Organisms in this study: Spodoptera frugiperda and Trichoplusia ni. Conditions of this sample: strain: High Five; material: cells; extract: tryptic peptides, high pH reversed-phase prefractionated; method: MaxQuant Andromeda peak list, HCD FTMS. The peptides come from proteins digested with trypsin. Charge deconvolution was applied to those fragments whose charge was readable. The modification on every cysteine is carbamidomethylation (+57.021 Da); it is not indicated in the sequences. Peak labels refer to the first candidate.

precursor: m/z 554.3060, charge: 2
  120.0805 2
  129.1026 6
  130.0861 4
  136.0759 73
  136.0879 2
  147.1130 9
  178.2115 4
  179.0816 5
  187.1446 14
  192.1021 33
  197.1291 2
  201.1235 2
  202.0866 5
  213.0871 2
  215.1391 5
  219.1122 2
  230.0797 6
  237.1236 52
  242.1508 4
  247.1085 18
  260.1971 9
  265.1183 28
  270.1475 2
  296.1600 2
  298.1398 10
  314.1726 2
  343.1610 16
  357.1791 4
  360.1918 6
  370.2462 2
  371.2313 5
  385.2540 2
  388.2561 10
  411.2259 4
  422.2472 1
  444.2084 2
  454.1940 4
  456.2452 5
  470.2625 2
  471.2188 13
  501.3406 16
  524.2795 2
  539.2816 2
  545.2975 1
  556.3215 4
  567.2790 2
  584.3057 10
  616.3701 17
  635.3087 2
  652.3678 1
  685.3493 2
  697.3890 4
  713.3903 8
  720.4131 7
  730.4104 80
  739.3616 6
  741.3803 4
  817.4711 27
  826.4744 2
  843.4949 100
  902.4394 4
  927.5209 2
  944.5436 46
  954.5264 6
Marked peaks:
m/z 147.1130: y1 +K
m/z 260.1971: y2 +I
m/z 388.2561: y3 +Q
m/z 501.3406: y4 +L
m/z 616.3701: y5 +D
m/z 730.4104: y6 +N
m/z 843.4949: y7 +I
m/z 422.2472: y7++
m/z 944.5436: y8 +T
m/z 265.1183: b2 +YT
m/z 129.1026: y1-H2O
m/z 130.0861: y1-NH3
m/z 370.2462: y3-H2O
m/z 371.2313: y3-NH3
m/z 713.3903: y6-NH3
m/z 826.4744: y7-NH3
m/z 927.5209: y8-NH3
m/z 247.1085: b2-H2O
m/z 360.1918: b3-H2O
m/z 237.1236: a2
m/z 545.2975: p-H2O++
m/z 187.1446: internal TI-CO
m/z 197.1291: internal TI-H2O
m/z 215.1391: internal TI
m/z 230.0797: internal ND
m/z 242.1508: internal LQ
m/z 343.1610: internal IND
m/z 357.1791: internal DLQ
m/z 444.2084: internal TIND
m/z 456.2452: internal INDL
m/z 470.2625: internal DLQI
m/z 471.2188: internal NDLQ
m/z 136.0759: immonium Y
Peptide call: YTINDLQIK (near certain, 99%)
Modified residues: none; Chemical formula: C50H82N12O16; Calculated monoisotopic mass: 1106.5972 Da; Error: +0.2 ppm; Order taken from the database: none